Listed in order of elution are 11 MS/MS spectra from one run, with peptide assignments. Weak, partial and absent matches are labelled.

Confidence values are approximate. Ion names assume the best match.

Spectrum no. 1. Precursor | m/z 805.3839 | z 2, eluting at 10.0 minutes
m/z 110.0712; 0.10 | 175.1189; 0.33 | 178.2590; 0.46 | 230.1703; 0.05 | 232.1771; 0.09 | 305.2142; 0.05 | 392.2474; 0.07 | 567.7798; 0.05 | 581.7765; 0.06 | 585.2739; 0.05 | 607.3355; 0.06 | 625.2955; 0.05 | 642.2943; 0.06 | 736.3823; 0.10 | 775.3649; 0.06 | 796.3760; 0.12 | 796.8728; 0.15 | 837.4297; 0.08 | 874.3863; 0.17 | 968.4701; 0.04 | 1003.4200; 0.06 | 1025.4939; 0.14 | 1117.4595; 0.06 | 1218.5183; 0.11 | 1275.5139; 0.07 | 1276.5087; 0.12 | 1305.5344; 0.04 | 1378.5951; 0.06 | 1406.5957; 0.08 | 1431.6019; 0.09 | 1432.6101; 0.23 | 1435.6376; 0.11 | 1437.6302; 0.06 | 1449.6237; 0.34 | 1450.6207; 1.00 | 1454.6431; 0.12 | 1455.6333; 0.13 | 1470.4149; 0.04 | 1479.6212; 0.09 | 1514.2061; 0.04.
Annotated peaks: 175.1189: y1; 585.2739: y5; 642.2943: y6; 874.3863: y8; 1003.4200: y9; 1117.4595: y10; 1218.5183: y11; 392.2474: b1; 607.3355: b3; 736.3823: b4; 837.4297: b5; 968.4701: b6; 1025.4939: b7; 581.7765: b8++; 625.2955: b9++; 1435.6376: b11; 796.3760: precursor-H2O++; 796.8728: precursor-NH3++; 110.0712: H immonium; 305.2142: intact tag
Peptide candidates:
- [TMTpro]-STNETMGHSADR - 99%
Calculated monoisotopic mass: 1608.7487 Da | Precursor error: +2.8 ppm | Termini: one end was not made by the enzyme

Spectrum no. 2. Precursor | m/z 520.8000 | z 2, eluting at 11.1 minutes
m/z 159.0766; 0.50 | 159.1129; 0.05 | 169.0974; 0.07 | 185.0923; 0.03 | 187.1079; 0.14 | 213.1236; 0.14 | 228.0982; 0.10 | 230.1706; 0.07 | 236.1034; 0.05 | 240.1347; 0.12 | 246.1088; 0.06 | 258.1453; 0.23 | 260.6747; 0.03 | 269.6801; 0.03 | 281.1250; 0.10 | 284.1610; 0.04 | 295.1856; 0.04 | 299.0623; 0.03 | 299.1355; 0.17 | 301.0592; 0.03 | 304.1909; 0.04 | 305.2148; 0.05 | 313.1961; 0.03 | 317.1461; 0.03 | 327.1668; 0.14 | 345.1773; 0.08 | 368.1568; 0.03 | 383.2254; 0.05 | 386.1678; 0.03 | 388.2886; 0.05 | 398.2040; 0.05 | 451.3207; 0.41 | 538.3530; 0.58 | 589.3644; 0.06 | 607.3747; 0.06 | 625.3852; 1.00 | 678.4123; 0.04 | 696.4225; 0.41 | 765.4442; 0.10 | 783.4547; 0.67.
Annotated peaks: 451.3207: y1; 538.3530: y2; 625.3852: y3; 696.4225: y4; 783.4547: y5; 159.0766: b2; 258.1453: b3; 345.1773: b4; 607.3747: y3-H2O; 678.4123: y4-H2O; 765.4442: y5-H2O; 383.2254: y5-H2O++; 240.1347: b3-H2O; 327.1668: b4-H2O; 398.2040: b5-H2O; 159.1129: internal VS-CO; 169.0974: internal VS-H2O; 187.1079: internal VS; 228.0982: internal SAS-H2O; 246.1088: internal SAS; 305.2148: intact tag
Peptide candidates:
- SAVSASSK[TMTpro] - 99%
Calculated monoisotopic mass: 1039.5834 Da | Precursor error: +1.9 ppm

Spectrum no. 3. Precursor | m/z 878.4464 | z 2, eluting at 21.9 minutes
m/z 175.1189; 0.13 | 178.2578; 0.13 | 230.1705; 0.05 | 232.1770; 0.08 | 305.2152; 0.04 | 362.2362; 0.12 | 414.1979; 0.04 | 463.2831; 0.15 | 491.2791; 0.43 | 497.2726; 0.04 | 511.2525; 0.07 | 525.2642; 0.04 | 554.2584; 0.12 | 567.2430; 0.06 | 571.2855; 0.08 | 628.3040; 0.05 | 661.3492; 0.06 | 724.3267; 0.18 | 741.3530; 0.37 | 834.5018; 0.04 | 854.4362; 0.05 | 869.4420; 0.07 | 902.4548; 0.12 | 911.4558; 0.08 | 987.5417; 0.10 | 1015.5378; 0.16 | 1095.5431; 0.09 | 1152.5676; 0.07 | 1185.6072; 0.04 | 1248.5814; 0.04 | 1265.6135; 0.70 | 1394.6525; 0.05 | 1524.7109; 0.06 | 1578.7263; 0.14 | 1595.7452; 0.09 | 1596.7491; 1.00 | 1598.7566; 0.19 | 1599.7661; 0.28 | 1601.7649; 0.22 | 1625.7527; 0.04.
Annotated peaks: 175.1189: y1; 571.2855: y5; 628.3040: y6; 741.3530: y7; 854.4362: y8; 911.4558: y9; 1095.5431: y11; 1152.5676: y12; 1265.6135: y13; 1394.6525: y14; 362.2362: b1; 491.2791: b2; 661.3492: b4; 902.4548: b7; 1015.5378: b8; 1185.6072: b10; 554.2584: y5-NH3; 724.3267: y7-NH3; 1248.5814: y13-NH3; 463.2831: a2; 987.5417: a8; 869.4420: precursor-H2O++; 525.2642: internal P[Oxidation]GPSGL; 567.2430: internal P[Oxidation]GPP[Oxidation]GE; 305.2152: intact tag
Peptide candidates:
- [TMTpro]-GEP[Oxidation]GPSGLP[Oxidation]GPP[Oxidation]GER - 70%
- something else - 30%

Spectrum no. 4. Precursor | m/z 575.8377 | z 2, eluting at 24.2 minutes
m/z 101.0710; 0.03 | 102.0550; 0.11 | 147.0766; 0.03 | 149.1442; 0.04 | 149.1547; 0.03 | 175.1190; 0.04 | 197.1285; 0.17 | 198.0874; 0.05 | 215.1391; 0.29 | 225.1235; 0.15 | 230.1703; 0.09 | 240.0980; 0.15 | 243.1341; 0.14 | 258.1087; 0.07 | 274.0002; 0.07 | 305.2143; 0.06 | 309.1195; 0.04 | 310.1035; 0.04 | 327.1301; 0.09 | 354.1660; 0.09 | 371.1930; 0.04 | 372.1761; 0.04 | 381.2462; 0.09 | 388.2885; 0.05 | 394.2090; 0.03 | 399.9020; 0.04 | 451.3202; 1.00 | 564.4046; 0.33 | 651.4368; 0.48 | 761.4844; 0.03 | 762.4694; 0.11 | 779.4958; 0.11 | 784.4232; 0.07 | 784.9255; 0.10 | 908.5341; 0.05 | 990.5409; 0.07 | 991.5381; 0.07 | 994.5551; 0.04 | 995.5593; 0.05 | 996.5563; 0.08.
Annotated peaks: 451.3202: y1; 564.4046: y2; 651.4368: y3; 779.4958: y4; 908.5341: y5; 243.1341: b2; 372.1761: b3; 761.4844: y4-H2O; 762.4694: y4-NH3; 381.2462: y4-H2O++; 225.1235: b2-H2O; 354.1660: b3-H2O; 102.0550: a1; 215.1391: a2; 240.0980: internal EQ-H2O; 258.1087: internal EQ; 371.1930: internal LEQ; 101.0710: Q immonium; 305.2143: intact tag
Peptide candidates:
- ELEQSIK[TMTpro] - 99%
Calculated monoisotopic mass: 1149.6566 Da | Precursor error: +3.7 ppm

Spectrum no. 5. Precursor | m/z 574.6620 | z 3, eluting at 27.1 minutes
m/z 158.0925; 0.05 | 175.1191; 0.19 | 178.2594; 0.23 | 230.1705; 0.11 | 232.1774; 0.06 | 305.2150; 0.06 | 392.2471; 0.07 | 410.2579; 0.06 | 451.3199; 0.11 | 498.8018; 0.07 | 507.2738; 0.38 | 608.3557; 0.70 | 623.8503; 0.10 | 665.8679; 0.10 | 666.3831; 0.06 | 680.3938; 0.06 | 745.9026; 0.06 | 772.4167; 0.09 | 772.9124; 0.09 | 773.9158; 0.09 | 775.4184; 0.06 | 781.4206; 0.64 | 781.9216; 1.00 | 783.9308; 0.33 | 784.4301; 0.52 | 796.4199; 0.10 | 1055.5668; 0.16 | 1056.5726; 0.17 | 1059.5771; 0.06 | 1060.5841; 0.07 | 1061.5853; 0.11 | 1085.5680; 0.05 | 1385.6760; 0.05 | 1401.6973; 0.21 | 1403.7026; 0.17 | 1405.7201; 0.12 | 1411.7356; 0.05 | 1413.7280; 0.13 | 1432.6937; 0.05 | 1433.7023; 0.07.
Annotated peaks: 175.1191: y1; 608.3557: y8++; 665.8679: y9++; 392.2471: b1; 507.2738: b2; 498.8018: b4++; 623.8503: b6++; 680.3938: b7++; 158.0925: y1-NH3; 305.2150: intact tag
Peptide candidates:
- [TMTpro]-SN[Deamidated]GK[TMTpro]YSITSR - 99%
Calculated monoisotopic mass: 1720.9605 Da | Precursor error: +2.1 ppm

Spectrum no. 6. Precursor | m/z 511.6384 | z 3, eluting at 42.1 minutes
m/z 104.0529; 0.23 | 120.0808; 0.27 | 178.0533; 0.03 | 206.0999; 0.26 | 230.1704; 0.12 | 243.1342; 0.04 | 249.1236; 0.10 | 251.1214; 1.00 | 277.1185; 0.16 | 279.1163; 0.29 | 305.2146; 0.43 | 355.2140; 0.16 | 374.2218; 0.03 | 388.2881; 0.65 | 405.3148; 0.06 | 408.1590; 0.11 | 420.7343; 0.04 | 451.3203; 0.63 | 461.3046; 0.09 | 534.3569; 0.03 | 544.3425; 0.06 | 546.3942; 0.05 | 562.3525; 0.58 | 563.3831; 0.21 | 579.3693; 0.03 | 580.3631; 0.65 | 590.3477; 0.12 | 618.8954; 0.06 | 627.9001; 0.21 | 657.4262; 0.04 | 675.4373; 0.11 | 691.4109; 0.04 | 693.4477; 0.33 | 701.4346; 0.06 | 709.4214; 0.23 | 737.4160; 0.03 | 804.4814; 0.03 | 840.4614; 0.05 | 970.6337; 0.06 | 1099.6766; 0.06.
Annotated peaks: 451.3203: y1; 580.3631: y2; 693.4477: y3; 563.3831: y4++; 627.9001: y5++; 701.4346: y6++; 279.1163: b2; 408.1590: b3; 840.4614: b4; 420.7343: b4++; 562.3525: y2-H2O; 675.4373: y3-H2O; 618.8954: y5-H2O++; 251.1214: a2; 243.1342: internal LE; 249.1236: internal FE-CO; 277.1185: internal FE; 546.3942: internal K[TMTpro]L; 691.4109: internal FEK[TMTpro]-H2O; 709.4214: internal FEK[TMTpro]; 804.4814: internal EK[TMTpro]LE; 104.0529: M immonium; 120.0808: F immonium; 305.2146: intact tag
Peptide candidates:
- MFEK[TMTpro]LEK[TMTpro] - 99%
Calculated monoisotopic mass: 1531.8929 Da | Precursor error: +0.3 ppm

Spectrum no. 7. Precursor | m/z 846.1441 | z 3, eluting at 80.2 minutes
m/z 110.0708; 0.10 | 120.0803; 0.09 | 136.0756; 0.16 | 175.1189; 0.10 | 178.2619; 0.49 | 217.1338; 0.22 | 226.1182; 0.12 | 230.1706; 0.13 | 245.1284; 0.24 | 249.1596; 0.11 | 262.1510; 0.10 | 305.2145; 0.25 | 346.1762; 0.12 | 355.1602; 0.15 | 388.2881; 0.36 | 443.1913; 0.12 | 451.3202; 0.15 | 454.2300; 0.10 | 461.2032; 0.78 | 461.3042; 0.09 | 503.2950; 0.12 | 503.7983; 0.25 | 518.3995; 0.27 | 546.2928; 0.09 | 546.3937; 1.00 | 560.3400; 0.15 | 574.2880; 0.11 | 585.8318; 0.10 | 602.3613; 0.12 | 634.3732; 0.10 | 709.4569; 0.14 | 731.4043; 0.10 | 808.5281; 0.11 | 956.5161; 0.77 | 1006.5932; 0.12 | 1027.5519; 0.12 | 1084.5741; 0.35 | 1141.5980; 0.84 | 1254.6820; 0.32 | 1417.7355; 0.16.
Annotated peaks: 175.1189: y1; 262.1510: y2; 503.2950: y4; 602.3613: y5; 731.4043: y6; 956.5161: y8; 1027.5519: y9; 1084.5741: y10; 1141.5980: y11; 1254.6820: y12; 1417.7355: y13; 546.3937: b2; 1006.5932: b6; 503.7983: b6++; 560.3400: b7++; 518.3995: a2; 217.1338: internal PF-CO; 226.1182: internal PQ; 245.1284: internal PF; 346.1762: internal PFT; 355.1602: internal PQE; 454.2300: internal PQEV; 461.2032: internal PFTD; 574.2880: internal PFTDI; 120.0803: F immonium; 136.0756: Y immonium; 305.2145: intact tag
Peptide candidates:
- [TMTpro]-KIPFTDIYIGGAPQEVLQSR - 55%
- K[TMTpro]IPFTDIYIGGAPQEVLQSR - 45%

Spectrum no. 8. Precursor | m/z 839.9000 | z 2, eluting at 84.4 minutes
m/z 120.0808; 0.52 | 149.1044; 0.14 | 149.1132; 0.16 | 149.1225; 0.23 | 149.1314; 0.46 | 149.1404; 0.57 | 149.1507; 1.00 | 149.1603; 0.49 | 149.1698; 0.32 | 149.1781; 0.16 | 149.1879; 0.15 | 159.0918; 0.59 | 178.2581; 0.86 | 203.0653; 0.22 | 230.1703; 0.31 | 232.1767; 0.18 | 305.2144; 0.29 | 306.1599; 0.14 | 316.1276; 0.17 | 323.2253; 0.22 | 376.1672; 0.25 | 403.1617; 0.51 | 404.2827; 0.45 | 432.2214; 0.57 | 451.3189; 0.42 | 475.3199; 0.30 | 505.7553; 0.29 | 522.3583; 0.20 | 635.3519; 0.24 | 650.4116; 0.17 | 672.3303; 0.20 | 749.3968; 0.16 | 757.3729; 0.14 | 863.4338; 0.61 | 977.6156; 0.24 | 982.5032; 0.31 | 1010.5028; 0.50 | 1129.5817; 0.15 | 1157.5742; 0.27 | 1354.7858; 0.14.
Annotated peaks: 404.2827: b1; 475.3199: b2; 635.3519: b3; 749.3968: b4; 863.4338: b5; 1010.5028: b6; 1157.5742: b7; 982.5032: a6; 1129.5817: a7; 120.0808: F immonium; 159.0918: W immonium; 305.2144: intact tag
Peptide candidates:
- [TMTpro]-VAC[Carbamidomethyl]NNFFWETS - 99%
Calculated monoisotopic mass: 1677.7782 Da | Precursor error: +4.3 ppm | Termini: one end was not made by the enzyme

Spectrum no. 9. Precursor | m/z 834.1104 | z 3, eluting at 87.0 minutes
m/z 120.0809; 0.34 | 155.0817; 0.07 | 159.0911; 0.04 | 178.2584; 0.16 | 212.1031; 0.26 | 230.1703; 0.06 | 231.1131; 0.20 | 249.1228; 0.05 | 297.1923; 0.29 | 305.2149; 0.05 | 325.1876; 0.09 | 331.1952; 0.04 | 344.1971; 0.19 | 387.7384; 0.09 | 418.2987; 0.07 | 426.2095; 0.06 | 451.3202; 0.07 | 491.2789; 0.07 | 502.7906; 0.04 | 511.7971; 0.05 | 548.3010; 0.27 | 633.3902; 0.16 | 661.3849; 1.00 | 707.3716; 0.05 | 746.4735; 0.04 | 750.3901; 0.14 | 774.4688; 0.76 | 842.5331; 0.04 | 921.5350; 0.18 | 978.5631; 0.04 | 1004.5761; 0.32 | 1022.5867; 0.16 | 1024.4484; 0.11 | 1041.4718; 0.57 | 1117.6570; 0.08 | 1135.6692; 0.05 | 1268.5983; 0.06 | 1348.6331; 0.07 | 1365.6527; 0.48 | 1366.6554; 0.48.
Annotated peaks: 1041.4718: y10; 1268.5983: y13; 1365.6527: y14; 491.2789: b2; 548.3010: b3; 661.3849: b4; 774.4688: b5; 921.5350: b6; 1022.5867: b7; 1135.6692: b8; 1024.4484: y10-NH3; 1348.6331: y14-NH3; 1004.5761: b7-H2O; 1117.6570: b8-H2O; 633.3902: a4; 746.4735: a5; 155.0817: internal PG; 212.1031: internal PN; 231.1131: internal FT-H2O; 249.1228: internal FT; 325.1876: internal LPGG; 426.2095: internal PGRD; 120.0809: F immonium; 305.2149: intact tag; 1366.6554: y14 isotope
Peptide candidates:
- [TMTpro]-GEGILFTLPGGIPGRDPNANNS - 90%
Calculated monoisotopic mass: 2499.3042 Da | Precursor error: +2.1 ppm | Termini: one end was not made by the enzyme

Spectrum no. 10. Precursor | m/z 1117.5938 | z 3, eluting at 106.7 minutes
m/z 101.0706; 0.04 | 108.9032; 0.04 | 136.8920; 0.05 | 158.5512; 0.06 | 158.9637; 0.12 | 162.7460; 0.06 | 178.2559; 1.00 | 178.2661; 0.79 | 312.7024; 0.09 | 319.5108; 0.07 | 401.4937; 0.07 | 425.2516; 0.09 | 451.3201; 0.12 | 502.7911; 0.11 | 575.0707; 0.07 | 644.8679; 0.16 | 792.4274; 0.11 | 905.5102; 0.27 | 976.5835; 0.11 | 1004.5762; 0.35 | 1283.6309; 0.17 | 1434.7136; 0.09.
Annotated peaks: 451.3201: y1; 1283.6309: y9; 792.4274: b4; 905.5102: b5; 1004.5762: b6; 976.5835: a6; 101.0706: Q immonium
Peptide candidates:
- [TMTpro]-LMNELVINGVQIYQFPTDDDTTSK[TMTpro] as its M+1 isotope - 60%
- something else - 40%

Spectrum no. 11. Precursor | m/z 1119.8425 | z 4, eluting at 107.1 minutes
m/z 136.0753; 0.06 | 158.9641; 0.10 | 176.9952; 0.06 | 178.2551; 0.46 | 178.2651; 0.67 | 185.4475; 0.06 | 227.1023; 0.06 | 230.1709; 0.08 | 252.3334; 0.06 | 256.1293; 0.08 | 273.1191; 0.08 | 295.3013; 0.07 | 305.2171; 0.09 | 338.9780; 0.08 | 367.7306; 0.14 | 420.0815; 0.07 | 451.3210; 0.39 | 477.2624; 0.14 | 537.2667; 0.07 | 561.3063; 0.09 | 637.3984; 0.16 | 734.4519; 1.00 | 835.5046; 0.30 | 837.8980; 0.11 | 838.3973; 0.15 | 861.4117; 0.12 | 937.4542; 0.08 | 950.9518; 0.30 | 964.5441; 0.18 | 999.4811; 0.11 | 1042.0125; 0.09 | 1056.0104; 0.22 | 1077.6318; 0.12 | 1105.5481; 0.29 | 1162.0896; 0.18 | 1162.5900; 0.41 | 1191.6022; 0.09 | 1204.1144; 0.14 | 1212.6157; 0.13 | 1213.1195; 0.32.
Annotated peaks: 451.3210: y1; 637.3984: y2; 734.4519: y3; 367.7306: y3++; 835.5046: y4; 964.5441: y5; 1077.6318: y6; 477.2624: b2; 837.8980: b12++; 950.9518: b14++; 999.4811: b15++; 1056.0104: b16++; 1105.5481: b17++; 1162.0896: b18++; 1212.6157: b19++; 1204.1144: b19-NH3++; 227.1023: internal EP; 256.1293: internal TPG; 273.1191: internal SNA; 136.0753: Y immonium; 305.2171: intact tag; 838.3973: b12++ isotope; 1162.5900: b18++ isotope; 1213.1195: b19++ isotope
Peptide candidates:
- [TMTpro]-GDVVC[Carbamidomethyl]YYGNRGEPEPIVLTPGTYGLSNALLETPWK[TMTpro] as its M+2 isotope - 85%
- something else - 15%
Calculated monoisotopic mass: 4473.3176 Da

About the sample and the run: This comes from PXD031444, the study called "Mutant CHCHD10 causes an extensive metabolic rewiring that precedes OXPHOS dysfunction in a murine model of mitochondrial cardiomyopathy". Sample origin: Mus musculus. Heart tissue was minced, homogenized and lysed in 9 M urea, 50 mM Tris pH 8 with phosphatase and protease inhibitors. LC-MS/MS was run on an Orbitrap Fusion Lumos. Conditions of this sample: material: heart. Proteolysis was carried out with trypsin. The measurements used Orbitrap Fusion Lumos as the mass spectrometer and HCD for fragmentation.